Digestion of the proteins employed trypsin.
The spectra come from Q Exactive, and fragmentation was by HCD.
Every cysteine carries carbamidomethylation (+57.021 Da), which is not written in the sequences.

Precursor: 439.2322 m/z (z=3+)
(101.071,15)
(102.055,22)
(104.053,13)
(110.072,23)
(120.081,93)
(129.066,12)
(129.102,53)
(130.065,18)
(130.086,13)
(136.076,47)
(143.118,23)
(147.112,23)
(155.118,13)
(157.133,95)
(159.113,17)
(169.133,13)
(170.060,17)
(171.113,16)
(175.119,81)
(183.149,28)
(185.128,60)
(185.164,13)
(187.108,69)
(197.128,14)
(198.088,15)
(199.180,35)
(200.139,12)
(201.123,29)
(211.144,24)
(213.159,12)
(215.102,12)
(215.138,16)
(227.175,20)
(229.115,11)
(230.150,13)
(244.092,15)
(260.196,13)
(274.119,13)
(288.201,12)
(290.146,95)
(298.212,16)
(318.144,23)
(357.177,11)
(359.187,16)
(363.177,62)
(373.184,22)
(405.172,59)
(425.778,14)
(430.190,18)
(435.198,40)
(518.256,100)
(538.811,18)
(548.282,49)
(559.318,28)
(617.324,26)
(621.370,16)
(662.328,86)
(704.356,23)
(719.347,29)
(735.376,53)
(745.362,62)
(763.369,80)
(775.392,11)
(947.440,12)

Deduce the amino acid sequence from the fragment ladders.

Neutral mass 1314.675 Da (precursor m/z 439.2322, 3+).

The y-ion series, read from the C-terminus, with a start of 19.018 (water plus a proton):
y1 175.119: +156.101 = R
y2 290.146: +115.027 = D
y3 405.172: +115.026 = D
y4 518.256: +113.084 = L/I
y5 617.324: +99.068 = V
y6 704.356: +87.032 = S
y7 775.392: +71.036 = A
y9 947.440: +172.048 = a gap that fits D + G (order open)
Subtract the last y ion from the whole peptide (MH+): 368.24 = an unread stretch

b ions read from the N-terminal end; the starting point is a proton (1.007):
b2 185.128: +184.121 = a gap that fits A + L/I (order open)
b3 298.212: +113.084 = L/I

Across the two ladders, b 298.212 to the complement of y 947.440: 71.04 = A

The steps fix {184.121}LA{172.048}ASVLDDR, where a mass stands for residues that they leave open. Read L as L or I.

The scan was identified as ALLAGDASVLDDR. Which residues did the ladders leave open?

AL weighs 184.121, for the gap of 184.121.
GD weighs 172.048, for the gap of 172.048.
The peptide's calculated mass is 1314.678 Da.

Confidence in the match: 99%
Ions assigned: 518.256 y4 | 290.146 y2 | 157.133 a2 | 175.119 y1 | 185.128 b2 | 405.172 y3 | 617.324 y5 | 704.356 y6 | 298.212 b3 | 244.092 int AGD | 947.440 y9 | 775.392 y7 | 357.177 int LAGD